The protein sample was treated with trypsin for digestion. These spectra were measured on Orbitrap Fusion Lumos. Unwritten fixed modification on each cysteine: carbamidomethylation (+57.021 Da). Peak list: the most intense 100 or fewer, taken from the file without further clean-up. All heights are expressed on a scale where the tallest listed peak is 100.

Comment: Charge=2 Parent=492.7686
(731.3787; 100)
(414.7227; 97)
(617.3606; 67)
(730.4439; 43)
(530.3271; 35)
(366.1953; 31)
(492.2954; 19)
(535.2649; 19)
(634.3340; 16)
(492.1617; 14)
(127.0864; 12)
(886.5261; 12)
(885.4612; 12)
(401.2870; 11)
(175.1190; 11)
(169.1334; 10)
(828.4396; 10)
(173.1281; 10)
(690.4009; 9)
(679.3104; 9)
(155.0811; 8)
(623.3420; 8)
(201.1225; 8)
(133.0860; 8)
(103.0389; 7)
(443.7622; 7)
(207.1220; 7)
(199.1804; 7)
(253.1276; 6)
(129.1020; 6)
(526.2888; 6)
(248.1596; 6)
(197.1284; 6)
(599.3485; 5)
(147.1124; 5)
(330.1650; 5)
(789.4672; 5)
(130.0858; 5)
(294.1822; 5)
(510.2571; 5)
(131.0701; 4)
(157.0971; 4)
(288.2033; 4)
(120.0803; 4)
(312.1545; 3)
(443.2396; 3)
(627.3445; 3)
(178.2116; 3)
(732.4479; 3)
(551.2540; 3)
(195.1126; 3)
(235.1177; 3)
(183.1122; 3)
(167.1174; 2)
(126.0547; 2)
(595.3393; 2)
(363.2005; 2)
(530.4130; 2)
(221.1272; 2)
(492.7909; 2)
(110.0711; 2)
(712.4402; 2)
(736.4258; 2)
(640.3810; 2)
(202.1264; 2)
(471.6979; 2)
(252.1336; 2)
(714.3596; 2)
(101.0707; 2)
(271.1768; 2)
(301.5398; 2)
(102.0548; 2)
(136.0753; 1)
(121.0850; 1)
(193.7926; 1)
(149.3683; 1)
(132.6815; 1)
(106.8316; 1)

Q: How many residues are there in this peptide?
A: 9 residues.

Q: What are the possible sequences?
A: VGPPVSCLR
Reliability: very strong

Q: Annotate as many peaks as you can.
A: 175.1190 y1 +R, 288.2033 y2 +L, 535.2649 y4 +SC, 634.3340 y5 +V, 366.1953 y6++ +P, 828.4396 y7 +P, 414.7227 y7++, 885.4612 y8 +G, 157.0971 b2 +VG, 271.1768 y2-NH3, 714.3596 y6-NH3, 129.1020 a2, 127.0864 int. GP-CO, 155.0811 int. GP, 167.1174 int. PP-CO, 169.1334 int. PV-CO, 195.1126 int. PP, 197.1284 int. PV, 252.1336 int. GPP, 294.1822 int. PPV

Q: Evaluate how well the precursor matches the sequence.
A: m/z (calc) = 492.7684; error = +0.4 ppm.

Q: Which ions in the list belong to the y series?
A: y1, y2, y4, y5, y6, y7 and y8.